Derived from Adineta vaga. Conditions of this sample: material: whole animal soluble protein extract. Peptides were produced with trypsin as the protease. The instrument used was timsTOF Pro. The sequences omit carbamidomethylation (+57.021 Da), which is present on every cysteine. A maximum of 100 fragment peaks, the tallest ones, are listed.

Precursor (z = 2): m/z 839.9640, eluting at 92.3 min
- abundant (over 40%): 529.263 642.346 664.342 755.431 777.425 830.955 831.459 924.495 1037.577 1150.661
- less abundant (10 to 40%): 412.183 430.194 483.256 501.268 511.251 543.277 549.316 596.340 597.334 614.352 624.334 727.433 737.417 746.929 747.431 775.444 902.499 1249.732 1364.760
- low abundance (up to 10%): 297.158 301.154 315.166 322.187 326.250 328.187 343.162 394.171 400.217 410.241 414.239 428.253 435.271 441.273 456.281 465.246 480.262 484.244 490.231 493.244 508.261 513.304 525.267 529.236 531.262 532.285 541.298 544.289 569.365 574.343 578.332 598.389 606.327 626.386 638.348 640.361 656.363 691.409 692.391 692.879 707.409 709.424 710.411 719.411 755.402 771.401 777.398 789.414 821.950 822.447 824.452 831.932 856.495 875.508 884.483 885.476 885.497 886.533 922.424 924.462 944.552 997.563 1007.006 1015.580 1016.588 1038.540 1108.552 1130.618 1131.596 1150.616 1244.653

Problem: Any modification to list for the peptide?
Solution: No, there is none to report.

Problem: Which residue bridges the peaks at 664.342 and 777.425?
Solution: The observed gap, 113.083, agrees with the residue mass of leucine or isoleucine (L/I), 113.084.

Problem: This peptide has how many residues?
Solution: The peptide has 14 residues.

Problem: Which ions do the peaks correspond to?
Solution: 322.187 -> y2+ +FR | 435.271 -> y3+ +I | 549.316 -> y4+ +N | 664.342 -> y5+ +D | 777.425 -> y6+ +I | 924.495 -> y7+ +F | 1037.577 -> y8+ +L | 1150.661 -> y9+ +L | 1249.732 -> y10+ +V | 1364.760 -> y11+ +D | 746.929 -> y12++ +K | 775.444 -> y13++ +G | 315.166 -> b3+ +EGK | 430.194 -> b4+ +D | 529.263 -> b5+ +V | 642.346 -> b6+ +L | 755.431 -> b7+ +L | 902.499 -> b8+ +F | 1015.580 -> b9+ +I | 1130.618 -> b10+ +D | 1244.653 -> b11+ +N | 532.285 -> y4-NH3+ | 297.158 -> b3-H2O+ | 412.183 -> b4-H2O+ | 511.251 -> b5-H2O+ | 624.334 -> b6-H2O+ | 737.417 -> b7-H2O+ | 884.483 -> b8-H2O+ | 885.476 -> b8-NH3+ | 501.268 -> a5+ | 614.352 -> a6+ | 727.433 -> a7+ | 830.955 -> precursor-H2O++ | 301.154 -> int. GKD | 328.187 -> int. DVL | 343.162 -> int. IDN | 400.217 -> int. GKDV | 441.273 -> int. DVLL | 456.281 -> int. KDVL | 490.231 -> int. FIDN | 747.431 -> y12++ iso1 | 831.459 -> precursor-H2O++ iso1

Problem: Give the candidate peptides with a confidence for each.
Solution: {"EGKDVLLFIDNIFR": "secure, 99%"}

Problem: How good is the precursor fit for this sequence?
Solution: The theoretical value, m/z 839.9618, yields a relative error of +2.6 ppm.

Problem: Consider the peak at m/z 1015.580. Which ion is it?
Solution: You are looking at b9+ at m/z 1015.580, which corresponds to the first 9 residues (EGKDVLLFI), charge 1+.

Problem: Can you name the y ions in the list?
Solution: y2, y3, y4, y5, y6, y7, y8, y9, y10, y11, y12 and y13.